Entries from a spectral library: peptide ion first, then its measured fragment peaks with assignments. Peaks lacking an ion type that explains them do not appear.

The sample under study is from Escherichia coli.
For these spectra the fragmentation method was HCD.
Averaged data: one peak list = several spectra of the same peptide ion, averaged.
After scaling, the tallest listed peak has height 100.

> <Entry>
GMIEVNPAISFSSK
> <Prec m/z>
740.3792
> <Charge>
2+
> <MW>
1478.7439
'1049.5511','27' = y(10)
'951.4853','14' = y(9) isotope
'950.4955','44' = y(9)
'836.4506','100' = y(8)
'668.3582','24' = y(6)
'555.2767','60' = y(5)
'468.2468','23' = y(4)
'431.1937','23' = b(4)
'403.1984','13' = a(4)
'369.2125','13' = int. PAIS
'343.1598','15' = int. EVN
'325.1506','13' = int. EVN-H2O
'321.1771','32' = y(3)
'302.1529','39' = b(3)
'283.1395','26' = int. NPA
'282.1810','20' = int. PAI
'234.1449','31' = y(2)
'189.0691','62' = b(2)
'161.0739','49' = a(2)
'147.1127','67' = y(1)
'130.0861','34' = y(1)-NH3
'129.1019','60' = y(1)-H2O
'120.0807','66' = immonium F
'104.0527','18' = immonium M
Conf.: 99%

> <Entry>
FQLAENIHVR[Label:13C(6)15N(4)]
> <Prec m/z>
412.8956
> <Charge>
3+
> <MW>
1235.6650
'848.4603','5' = y(7)
'777.4235','5' = y(6)
'648.3813','6' = y(5)
'534.3379','5' = y(4)
'421.2540','12' = y(3)
'365.1942','1' = int. NIH
'315.1292','1' = int. AEN
'314.1708','2' = int. LAE
'284.1954','9' = y(2)
'276.1338','2' = b(2)
'259.1078','2' = b(2)-NH3
'242.1492','1' = int. QL
'237.1342','4' = int. HV
'211.1313','1' = y(3)^2
'209.1398','4' = int. HV-CO
'201.0871','6' = int. AE
'185.1274','17' = y(1)
'173.0922','5' = int. AE-CO
'120.0810','100' = immonium F
'110.0716','23' = immonium H
'102.0553','7' = immonium E
'101.0713','2' = immonium Q
Conf.: 99%